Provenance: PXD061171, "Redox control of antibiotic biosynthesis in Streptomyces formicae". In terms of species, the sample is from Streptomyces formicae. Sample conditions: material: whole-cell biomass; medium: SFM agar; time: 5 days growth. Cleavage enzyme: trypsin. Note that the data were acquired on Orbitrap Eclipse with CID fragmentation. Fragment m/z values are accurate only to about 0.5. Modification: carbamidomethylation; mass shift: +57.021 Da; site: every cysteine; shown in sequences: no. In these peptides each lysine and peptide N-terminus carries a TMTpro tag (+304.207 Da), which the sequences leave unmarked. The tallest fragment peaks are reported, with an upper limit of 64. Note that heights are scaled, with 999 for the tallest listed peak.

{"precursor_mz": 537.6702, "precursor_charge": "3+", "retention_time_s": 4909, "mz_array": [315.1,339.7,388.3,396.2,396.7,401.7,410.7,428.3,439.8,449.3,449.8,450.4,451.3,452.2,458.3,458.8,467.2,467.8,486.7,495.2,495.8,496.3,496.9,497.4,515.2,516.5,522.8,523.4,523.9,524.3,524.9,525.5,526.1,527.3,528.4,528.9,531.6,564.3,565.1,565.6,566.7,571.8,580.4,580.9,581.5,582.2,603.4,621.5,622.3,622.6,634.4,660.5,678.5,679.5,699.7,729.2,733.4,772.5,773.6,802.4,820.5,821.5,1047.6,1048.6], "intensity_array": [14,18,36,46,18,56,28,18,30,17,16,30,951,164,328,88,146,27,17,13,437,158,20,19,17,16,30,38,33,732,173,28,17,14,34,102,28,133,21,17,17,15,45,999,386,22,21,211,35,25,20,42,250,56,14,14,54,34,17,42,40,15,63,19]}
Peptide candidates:
1. SLEVSLGGLK (99%)
Modified residues: only the fixed ones
Calculated mass: 1609.9900 Da
Intensity explained: 75%
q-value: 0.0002
From protein: Outer membrane stress sensor protease DegS (KY5_2774, A0A291Q840)
Stretches of unproven order: S1-E3
Identified fragments: y1 = 451.3; y2 = 564.3; y3 = 621.5; y4 = 678.5; y5++ = 396.2; y6++ = 439.8; b3 = 634.4; b4 = 733.4; b5 = 820.5; b5++ = 410.7; b6++ = 467.2; b7++ = 495.8; b8 = 1047.6; b8++ = 524.3; b9++ = 580.9; y3-H2O = 603.4; y4-H2O = 660.5; b5-H2O = 802.4; b5-H2O++ = 401.7; b6-H2O++ = 458.3; y1 isotope = 452.2; y3 isotope = 622.3; y4 isotope = 679.5; b5 isotope = 821.5; b8 isotope = 1048.6